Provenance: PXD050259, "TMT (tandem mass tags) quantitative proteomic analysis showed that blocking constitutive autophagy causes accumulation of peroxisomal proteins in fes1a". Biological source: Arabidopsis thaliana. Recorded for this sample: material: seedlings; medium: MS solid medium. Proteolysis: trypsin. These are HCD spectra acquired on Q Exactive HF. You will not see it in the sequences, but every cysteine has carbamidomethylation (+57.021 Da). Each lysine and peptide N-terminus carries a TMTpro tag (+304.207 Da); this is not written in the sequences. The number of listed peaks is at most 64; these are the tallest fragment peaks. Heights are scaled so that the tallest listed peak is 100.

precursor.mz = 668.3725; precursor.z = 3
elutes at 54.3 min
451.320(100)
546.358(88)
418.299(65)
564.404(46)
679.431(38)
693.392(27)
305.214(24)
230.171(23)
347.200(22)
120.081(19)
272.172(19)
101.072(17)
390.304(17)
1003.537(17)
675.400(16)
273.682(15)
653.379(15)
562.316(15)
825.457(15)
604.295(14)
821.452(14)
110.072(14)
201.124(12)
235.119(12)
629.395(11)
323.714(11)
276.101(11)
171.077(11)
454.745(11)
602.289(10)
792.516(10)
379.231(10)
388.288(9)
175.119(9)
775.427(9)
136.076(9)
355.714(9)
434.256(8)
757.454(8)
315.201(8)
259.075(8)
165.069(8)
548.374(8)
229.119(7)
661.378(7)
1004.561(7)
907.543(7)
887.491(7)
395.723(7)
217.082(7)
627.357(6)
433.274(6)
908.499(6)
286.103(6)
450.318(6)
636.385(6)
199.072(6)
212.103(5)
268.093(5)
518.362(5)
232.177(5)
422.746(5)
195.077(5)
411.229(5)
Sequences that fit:
- GALDGGLDIPHSDK 99%
Error: -1.2 ppm | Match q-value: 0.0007 | Observed mass: 2002.096 Da | Residues whose order the peaks leave open: G1-A2, L7-D8, S12-D13
Peak identities: 110.072 immonium H; 305.214 tag ion; 395.723 y4^2; 433.274 b2; 451.320 y1; 518.362 a3; 546.358 b3; 653.379 y3; 661.378 b4; 775.427 b6; 887.491 y5; 1003.537 b8